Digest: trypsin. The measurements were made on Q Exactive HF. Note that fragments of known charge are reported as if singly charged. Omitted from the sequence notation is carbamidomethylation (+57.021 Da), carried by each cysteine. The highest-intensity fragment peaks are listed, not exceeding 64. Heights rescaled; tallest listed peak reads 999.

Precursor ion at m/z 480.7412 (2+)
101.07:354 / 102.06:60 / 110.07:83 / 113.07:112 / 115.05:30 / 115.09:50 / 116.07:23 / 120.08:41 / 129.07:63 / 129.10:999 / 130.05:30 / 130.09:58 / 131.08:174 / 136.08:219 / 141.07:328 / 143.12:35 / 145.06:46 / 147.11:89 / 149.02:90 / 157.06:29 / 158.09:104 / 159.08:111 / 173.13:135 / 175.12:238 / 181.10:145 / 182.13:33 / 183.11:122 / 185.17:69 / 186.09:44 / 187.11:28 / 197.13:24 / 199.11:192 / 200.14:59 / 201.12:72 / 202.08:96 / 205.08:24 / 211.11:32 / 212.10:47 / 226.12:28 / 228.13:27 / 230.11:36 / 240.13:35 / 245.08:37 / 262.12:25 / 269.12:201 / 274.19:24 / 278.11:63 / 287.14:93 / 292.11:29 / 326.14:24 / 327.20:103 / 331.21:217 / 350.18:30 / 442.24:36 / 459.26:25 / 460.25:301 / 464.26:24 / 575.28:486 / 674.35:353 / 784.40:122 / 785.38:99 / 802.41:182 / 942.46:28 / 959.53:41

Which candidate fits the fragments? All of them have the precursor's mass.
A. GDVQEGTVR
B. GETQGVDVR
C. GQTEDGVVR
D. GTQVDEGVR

D. Series b and y, matched ions: 2 for A, 2 for B, 5 for C and 9 for D.

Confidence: confident, 99%
Fragment annotation: y1 at 175.12 | y2 at 274.19 | y3 at 331.21 | y4 at 460.25 | y5 at 575.28 | y6 at 674.35 | y7 at 802.41 | b2 at 159.08 | b3 at 287.14 | y1-NH3 at 158.09 | y4-H2O at 442.24 | y7-H2O at 784.40 | y7-NH3 at 785.38 | b2-H2O at 141.07 | b3-H2O at 269.12 | a2 at 131.08 | int. QV-CO at 200.14 | int. TQ-H2O at 212.10 | int. QV at 228.13 | int. TQ at 230.11 | int. DE at 245.08 | imm(Q) at 101.07 | imm(E) at 102.06